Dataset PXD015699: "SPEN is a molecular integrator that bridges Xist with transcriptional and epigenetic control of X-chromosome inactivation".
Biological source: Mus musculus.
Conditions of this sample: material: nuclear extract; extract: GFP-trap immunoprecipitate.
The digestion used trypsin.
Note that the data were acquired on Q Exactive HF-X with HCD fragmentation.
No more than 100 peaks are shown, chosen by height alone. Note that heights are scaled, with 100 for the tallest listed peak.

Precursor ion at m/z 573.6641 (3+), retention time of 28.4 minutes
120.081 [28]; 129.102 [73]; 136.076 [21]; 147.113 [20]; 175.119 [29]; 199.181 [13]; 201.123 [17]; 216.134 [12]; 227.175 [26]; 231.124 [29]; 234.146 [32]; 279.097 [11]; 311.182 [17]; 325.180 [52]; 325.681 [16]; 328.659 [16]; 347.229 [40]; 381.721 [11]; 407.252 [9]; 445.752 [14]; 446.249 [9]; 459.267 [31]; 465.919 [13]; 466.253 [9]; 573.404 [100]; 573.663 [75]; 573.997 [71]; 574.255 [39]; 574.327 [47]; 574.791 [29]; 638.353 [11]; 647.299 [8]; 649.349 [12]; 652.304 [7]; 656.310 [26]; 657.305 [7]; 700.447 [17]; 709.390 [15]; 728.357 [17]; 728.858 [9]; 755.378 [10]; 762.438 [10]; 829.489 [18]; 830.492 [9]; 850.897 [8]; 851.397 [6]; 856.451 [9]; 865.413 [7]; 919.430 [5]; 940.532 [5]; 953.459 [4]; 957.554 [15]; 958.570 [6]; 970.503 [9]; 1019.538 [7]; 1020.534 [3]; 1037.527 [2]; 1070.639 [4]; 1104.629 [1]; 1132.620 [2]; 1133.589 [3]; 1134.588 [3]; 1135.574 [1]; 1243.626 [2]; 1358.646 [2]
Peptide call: RLHNQLQELKGNIR
Certainty: 99%
Molecular formula: C73H127N27O21 | Intensity explained: 38% | Bond coverage: 8 of 13 | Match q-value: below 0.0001 | Stretches of unproven order: R1-H3, N4-Q5, G11-I13
Marked peaks: 175.119 y1 +R, 459.267 y4 +GNI, 700.447 y6 +LK, 829.489 y7 +E, 957.554 y8 +Q, 1070.639 y9 +L, 407.252 b3 +RLH, 649.349 b5 +NQ, 325.180 b5 2+, 762.438 b6 +L, 381.721 b6 2+, 445.752 b7 2+ +Q, 1019.538 b8 +E, 1132.620 b9 +L, 1104.629 a9, 573.663 prec 3+, 325.681 b5 2+ isotope, 573.997 prec 3+ isotope, 574.327 prec 3+ 2nd isotope, 830.492 y7 isotope, 1020.534 b8 isotope